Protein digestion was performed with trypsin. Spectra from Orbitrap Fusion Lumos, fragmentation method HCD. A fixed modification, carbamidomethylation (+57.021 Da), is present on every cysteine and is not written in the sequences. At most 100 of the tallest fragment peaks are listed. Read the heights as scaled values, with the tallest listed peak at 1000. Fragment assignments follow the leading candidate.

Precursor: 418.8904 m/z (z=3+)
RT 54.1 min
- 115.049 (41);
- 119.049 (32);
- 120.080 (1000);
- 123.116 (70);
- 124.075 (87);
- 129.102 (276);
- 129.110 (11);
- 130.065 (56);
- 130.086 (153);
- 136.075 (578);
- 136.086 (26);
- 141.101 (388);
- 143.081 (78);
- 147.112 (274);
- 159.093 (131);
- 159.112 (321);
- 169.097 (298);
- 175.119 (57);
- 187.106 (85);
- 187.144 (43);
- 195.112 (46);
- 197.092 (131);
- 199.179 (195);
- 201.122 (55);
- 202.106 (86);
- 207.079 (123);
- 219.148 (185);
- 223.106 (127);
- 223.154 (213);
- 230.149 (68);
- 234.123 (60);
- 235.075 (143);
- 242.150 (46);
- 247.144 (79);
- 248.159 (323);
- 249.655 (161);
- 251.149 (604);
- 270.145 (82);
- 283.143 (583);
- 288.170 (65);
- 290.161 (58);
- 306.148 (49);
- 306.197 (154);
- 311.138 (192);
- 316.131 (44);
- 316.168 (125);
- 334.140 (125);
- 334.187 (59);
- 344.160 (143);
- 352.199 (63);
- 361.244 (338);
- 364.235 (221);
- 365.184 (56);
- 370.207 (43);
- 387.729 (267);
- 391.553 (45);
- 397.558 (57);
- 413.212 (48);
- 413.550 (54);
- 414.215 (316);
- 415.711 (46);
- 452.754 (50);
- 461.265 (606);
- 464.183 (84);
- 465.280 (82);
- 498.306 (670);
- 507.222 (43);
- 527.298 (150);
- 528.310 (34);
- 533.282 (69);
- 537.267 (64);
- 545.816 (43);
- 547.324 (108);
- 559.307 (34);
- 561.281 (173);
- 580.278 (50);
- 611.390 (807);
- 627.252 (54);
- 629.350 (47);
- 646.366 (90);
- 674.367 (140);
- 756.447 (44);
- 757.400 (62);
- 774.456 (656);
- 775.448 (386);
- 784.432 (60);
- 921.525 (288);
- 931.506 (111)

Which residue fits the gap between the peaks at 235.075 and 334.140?
The gap comes to 99.065. The residue that fits is valine (V), residue mass 99.068.

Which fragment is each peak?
{"y1 +K": 147.112, "y2 +T": 248.159, "y3 +I": 361.244, "y4 +H": 498.306, "y4++": 249.655, "y5 +L": 611.390, "y5++": 306.197, "y6 +Y": 774.456, "y6++": 387.729, "y7 +F": 921.525, "y7++": 461.265, "b2 +M[Oxidation]S": 235.075, "b3 +V": 334.140, "y1-H2O": 129.102, "y1-NH3": 130.086, "y2-H2O": 230.149, "y6-H2O": 756.447, "y7-NH3++": 452.754, "b3-CH4SO": 270.145, "b3-H2O": 316.131, "b5-CH4SO": 580.278, "a2": 207.079, "a3": 306.148, "prec-CH4SO+++": 397.558, "prec-NH3+++": 413.212, "internal SV-CO": 159.112, "internal SV-H2O": 169.097, "internal SV": 187.106, "internal VF-CO": 219.148, "internal LH-CO": 223.154, "internal VF": 247.144, "internal LH": 251.149, "internal FY-CO": 283.143, "internal FY": 311.138, "internal HIT-H2O": 334.187, "internal HIT": 352.199, "internal LHI": 364.235, "internal YLH": 414.215, "internal LHIT": 465.280, "internal YLHI": 527.298, "internal FYLH": 561.281, "F immonium": 120.080, "Y immonium": 136.075, "prec-NH3+++ isotope": 413.550}

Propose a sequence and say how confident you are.
M[Oxidation]SVFYLHITK - near certain, 99%